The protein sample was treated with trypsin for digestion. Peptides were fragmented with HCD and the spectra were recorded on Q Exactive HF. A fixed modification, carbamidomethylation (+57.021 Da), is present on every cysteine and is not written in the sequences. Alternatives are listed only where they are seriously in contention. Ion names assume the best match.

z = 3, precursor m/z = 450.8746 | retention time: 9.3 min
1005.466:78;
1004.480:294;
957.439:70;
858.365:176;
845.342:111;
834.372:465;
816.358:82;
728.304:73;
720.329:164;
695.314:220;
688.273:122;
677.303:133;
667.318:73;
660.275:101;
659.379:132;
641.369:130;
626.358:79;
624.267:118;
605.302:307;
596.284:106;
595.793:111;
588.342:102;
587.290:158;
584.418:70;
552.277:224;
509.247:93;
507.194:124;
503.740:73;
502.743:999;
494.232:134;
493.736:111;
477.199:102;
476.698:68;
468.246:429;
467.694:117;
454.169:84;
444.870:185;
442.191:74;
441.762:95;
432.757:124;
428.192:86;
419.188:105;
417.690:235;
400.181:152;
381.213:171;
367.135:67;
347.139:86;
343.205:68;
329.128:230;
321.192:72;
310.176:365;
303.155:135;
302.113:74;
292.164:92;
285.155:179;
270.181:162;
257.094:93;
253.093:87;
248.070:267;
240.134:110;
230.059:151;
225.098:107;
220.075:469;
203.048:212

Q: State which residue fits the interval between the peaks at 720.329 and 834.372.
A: With a residue mass of 114.043, asparagine (N) matches the gap of 114.043.

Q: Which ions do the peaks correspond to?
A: 502.743 is y8^2+, 220.075 is a2, 834.372 is y7, 468.246 is y4, 310.176 is y2, 605.302 is y5, 1004.480 is y8, 248.070 is b2, 417.690 is y7^2+, 329.128 is b3-H2O, 552.277 is y9^2+, 444.870 is p-H2O^3+, 285.155 is internal-K(ac)N, 381.213 is y3, 720.329 is y6, 270.181 is internal-VK(ac), 587.290 is y5-H2O, 400.181 is internal-K(ac)ND, 230.059 is b2-H2O, 303.155 is y5^2+, 494.232 is y8-NH3^2+, 493.736 is y8-H2O^2+, 595.793 is y10^2+, 225.098 is internal-HS, 292.164 is y2-H2O, 253.093 is internal-DH, 347.139 is b3, 454.169 is internal-NDHS, 816.358 is y7-H2O, 442.191 is b7^2+, 728.304 is b6-H2O, 476.698 is b8-H2O^2+, 367.135 is internal-NDH

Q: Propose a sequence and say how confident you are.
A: CSVK(ac)NDHSAYK - near certain, 99%

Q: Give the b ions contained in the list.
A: b2, b3 and b7.

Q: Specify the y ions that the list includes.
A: y2, y3, y4, y5, y6, y7, y8, y9 and y10.

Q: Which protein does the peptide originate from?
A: Cytoplasmic FMR1-interacting protein 1 (CYFIP1, Q7L576), residues 179 to 189; the same sequence is also encoded elsewhere (other genes: 1).